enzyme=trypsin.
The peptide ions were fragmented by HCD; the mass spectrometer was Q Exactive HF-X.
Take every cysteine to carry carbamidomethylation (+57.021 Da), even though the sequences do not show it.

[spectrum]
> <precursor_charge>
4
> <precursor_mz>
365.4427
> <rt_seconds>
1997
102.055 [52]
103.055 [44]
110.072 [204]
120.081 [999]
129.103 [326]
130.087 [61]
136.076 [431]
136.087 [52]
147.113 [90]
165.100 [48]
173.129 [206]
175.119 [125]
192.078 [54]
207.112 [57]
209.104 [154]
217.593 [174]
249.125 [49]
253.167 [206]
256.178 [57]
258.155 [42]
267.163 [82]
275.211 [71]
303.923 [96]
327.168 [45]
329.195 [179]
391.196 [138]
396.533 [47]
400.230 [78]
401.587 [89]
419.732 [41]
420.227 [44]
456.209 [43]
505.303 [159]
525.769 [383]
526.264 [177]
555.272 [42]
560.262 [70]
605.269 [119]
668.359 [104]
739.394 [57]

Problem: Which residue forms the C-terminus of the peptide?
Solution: K (lysine).

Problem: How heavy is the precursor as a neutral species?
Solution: In daltons, 1457.742, from (m/z − 1.00728) × 4.

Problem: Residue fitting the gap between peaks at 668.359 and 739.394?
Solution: The peaks are 71.035 apart, matching alanine (A) with residue mass 71.037.

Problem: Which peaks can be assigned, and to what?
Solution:
| m/z | ion |
|---|---|
| 147.113 | y1 +K |
| 275.211 | y2 +K |
| 505.303 | y4 +TE |
| 668.359 | y5 +Y |
| 739.394 | y6 +A |
| 419.732 | y7^2 +V |
| 129.103 | y1-H2O |
| 130.087 | y1-NH3 |
| 249.125 | a2 |
| 102.055 | imm. E |
| 120.081 | imm. F |
| 136.076 | imm. Y |

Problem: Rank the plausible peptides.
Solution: FEDKTVAYTEKK (prob. 99%)

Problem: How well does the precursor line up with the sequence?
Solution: Computed m/z 365.4423, giving +1.0 ppm error.

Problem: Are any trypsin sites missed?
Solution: Cleavage did not occur after K4 and K11; the total is 2.

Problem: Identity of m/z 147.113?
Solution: The peak at m/z 147.113 is assigned to y1, which represents the last residue (K), charge 1+.

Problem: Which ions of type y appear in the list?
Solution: y1, y2, y4, y5, y6 and y7.